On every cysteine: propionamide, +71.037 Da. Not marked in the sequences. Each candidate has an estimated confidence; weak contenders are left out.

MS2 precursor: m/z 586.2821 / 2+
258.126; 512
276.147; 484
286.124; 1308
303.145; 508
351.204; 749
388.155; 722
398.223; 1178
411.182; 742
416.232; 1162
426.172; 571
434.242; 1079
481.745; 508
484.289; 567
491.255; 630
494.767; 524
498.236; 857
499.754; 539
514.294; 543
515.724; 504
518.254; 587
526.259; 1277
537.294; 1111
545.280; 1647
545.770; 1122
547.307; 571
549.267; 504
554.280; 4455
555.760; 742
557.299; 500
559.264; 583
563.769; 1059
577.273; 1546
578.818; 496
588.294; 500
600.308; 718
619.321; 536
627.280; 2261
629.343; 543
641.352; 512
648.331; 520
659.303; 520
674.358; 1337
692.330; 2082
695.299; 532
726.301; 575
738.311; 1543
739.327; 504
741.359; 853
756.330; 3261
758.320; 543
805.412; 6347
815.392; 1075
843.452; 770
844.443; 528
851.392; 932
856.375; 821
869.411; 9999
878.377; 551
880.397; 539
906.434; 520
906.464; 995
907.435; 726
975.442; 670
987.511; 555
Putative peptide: CKLEEM(+15.99)GFK
Reliability: almost certain, 99%
Chemical formula: C50H82N12O16S2; Monoisotopic mass: 1170.5413 Da; Error: +7.1 ppm; Bond coverage: 6 of 8; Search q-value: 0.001; Precursor neutral mass: 1170.550 Da
Peak annotations:
y3 +GFK: 351.204
y4 +M(+15.99): 498.236
y5 +E: 627.280
y6 +E: 756.330
y7 +L: 869.411
b2 +CK: 303.145
b3 +L: 416.232
b4 +E: 545.280
b6++ +EM(+15.99): 411.182
b7 +G: 878.377
y4-CH4SO: 434.242
y6-CH4SO: 692.330
y6-H2O: 738.311
y7-CH4SO: 805.412
y7-H2O: 851.392
b2-NH3: 286.124
b3-H2O: 398.223
p-CH4SO++: 554.280
p-H2O++: 577.273

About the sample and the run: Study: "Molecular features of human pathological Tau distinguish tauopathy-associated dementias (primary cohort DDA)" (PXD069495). The sample analysed here came from Homo sapiens. Protease: trypsin. Data acquired on timsTOF Pro.